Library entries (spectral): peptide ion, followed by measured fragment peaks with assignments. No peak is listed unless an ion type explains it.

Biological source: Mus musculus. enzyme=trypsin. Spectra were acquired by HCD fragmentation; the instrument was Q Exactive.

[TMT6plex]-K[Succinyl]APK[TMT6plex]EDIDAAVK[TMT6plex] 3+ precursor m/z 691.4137
230.170: I = 1000 = tag ion
376.276: I = 665 = y1
458.282: I = 322 = b1
475.345: I = 214 = y2
492.320: I = 41 = b4++
501.324: I = 69 = a2
529.319: I = 256 = b2
546.381: I = 110 = y3
556.840: I = 68 = b5++
614.354: I = 644 = b6++
617.419: I = 552 = y4
699.390: I = 51 = PK[TMT6plex]ED internal
728.409: I = 368 = b8++
732.445: I = 98 = y5
763.925: I = 107 = b9++
772.460: I = 141 = y10++
799.442: I = 100 = b10++
807.977: I = 62 = y11++
845.530: I = 228 = y6
927.503: I = 53 = PK[TMT6plex]EDID internal
Probability correct: 90%

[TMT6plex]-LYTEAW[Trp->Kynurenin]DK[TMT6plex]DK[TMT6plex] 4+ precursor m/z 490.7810
102.055: I = 549 = E immonium
136.076: I = 425 = Y immonium
230.170: I = 1000 = tag ion
315.259: I = 239 = a1
343.254: I = 654 = b1
376.275: I = 517 = y1
424.784: I = 545 = y3++
473.293: I = 99 = y2-H2O
478.323: I = 79 = a2
482.296: I = 332 = y4++
506.318: I = 569 = b2
568.821: I = 636 = y5-NH3++
577.334: I = 516 = y5++
589.354: I = 592 = b3-H2O
604.338: I = 71 = y6-NH3++
607.365: I = 447 = b3
708.411: I = 98 = a4
718.399: I = 72 = b4-H2O
736.407: I = 442 = b4
979.511: I = 70 = b6-H2O
980.512: I = 82 = b6-H2O isotope
Probability correct: 90%

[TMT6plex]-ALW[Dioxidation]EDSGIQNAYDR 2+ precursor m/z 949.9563
101.071: I = 46 = Q immonium
112.087: I = 37 = R-NH3 immonium
136.076: I = 159 = Y immonium
158.093: I = 103 = y1-NH3
175.119: I = 618 = y1
230.170: I = 1000 = tag ion
273.119: I = 41 = y2-NH3
273.212: I = 261 = a1
290.146: I = 27 = y2
301.207: I = 492 = b1
314.148: I = 28 = QNA internal
386.297: I = 40 = a2
414.292: I = 179 = b2
604.363: I = 35 = a3
621.264: I = 45 = y5-NH3
632.361: I = 156 = b3
638.289: I = 35 = y5
876.433: I = 278 = b5
963.467: I = 69 = b6
1020.481: I = 208 = b7
1023.483: I = 305 = y9
1105.572: I = 31 = a8
1133.568: I = 40 = b8
1249.535: I = 27 = y11-H2O
1468.597: I = 81 = y12-NH3
Probability correct: 90%

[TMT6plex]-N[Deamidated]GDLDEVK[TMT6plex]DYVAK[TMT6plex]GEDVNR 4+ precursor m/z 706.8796
102.055: I = 80 = E immonium
112.087: I = 61 = R-NH3 immonium
136.076: I = 55 = Y immonium
158.092: I = 88 = y1-NH3
175.119: I = 439 = y1
230.170: I = 661 = tag ion
272.135: I = 71 = y2-NH3
345.197: I = 1000 = b1
371.203: I = 76 = y3-NH3
388.230: I = 587 = y3
503.257: I = 136 = y4
517.246: I = 260 = b3
651.040: I = 61 = y13+++
665.866: I = 61 = b8++
689.319: I = 81 = y6
690.377: I = 286 = y10++
694.052: I = 133 = y14+++
694.386: I = 187 = y14+++ isotope
701.403: I = 62 = DEVK[TMT6plex] internal
723.380: I = 199 = b9++
745.356: I = 284 = b5
770.089: I = 96 = y16+++
813.095: I = 159 = b16+++
827.438: I = 108 = y18+++
874.397: I = 109 = b6
Probability correct: 99%

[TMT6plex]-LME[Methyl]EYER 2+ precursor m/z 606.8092
102.055: I = 95 = E immonium
112.087: I = 85 = R-NH3 immonium
136.076: I = 234 = Y immonium
157.108: I = 33 = y1-H2O
158.092: I = 115 = y1-NH3
175.119: I = 592 = y1
230.170: I = 1000 = tag ion
315.259: I = 152 = a1
343.254: I = 217 = b1
404.148: I = 42 = ME[Methyl]E internal
467.225: I = 110 = y3
474.295: I = 182 = b2
589.359: I = 27 = a3
617.352: I = 152 = b3
718.401: I = 70 = a4
746.395: I = 271 = b4
870.366: I = 71 = y6
881.465: I = 44 = a5
909.452: I = 58 = b5
Probability correct: 90%